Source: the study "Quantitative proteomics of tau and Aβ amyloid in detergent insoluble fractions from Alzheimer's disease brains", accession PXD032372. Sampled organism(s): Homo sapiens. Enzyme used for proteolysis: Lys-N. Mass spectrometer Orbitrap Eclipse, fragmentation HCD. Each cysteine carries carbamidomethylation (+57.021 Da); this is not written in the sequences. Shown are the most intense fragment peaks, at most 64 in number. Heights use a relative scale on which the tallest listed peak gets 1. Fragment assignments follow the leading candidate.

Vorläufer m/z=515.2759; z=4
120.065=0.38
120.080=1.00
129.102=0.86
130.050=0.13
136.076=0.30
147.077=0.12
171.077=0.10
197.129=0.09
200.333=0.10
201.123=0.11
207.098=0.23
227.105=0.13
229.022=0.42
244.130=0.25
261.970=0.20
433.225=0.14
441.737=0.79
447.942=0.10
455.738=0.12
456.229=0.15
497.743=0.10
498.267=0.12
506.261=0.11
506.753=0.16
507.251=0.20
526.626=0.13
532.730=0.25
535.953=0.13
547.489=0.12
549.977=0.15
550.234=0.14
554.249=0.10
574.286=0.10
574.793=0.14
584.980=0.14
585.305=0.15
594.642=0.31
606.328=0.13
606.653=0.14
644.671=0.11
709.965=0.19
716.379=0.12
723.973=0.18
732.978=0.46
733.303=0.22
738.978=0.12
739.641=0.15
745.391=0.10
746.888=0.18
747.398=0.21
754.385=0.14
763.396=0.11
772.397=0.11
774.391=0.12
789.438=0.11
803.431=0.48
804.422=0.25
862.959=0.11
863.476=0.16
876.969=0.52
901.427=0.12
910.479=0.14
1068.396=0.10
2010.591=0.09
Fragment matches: 120.080 [immonium F]; 441.737 [b9²⁺]; 876.969 [b16²⁺]; 803.431 [b15²⁺]; 207.098 [y2]; 746.888 [b14²⁺]; 433.225 [b9-NH3²⁺]; 584.980 [b16³⁺]; 535.953 [b15³⁺]; 498.267 [b14³⁺]; 772.397 [PREELF internal]
Likeliest peptide: KEDVGPGKAVPREELFVTS
ID confidence: strong, 90%
Not ruled out: nothing close
Modifications: none; Monoisotopic mass: 2057.0793 Da; Cleavages seen: 5 of 18; Protein: Aldo-keto reductase family 1 member A1 (AKR1A1, P14550); Species: Homo sapiens; Precursor neutral mass: 2057.074 Da; Residues the ladder does not order: K1-A9, V10-E14, T18-S19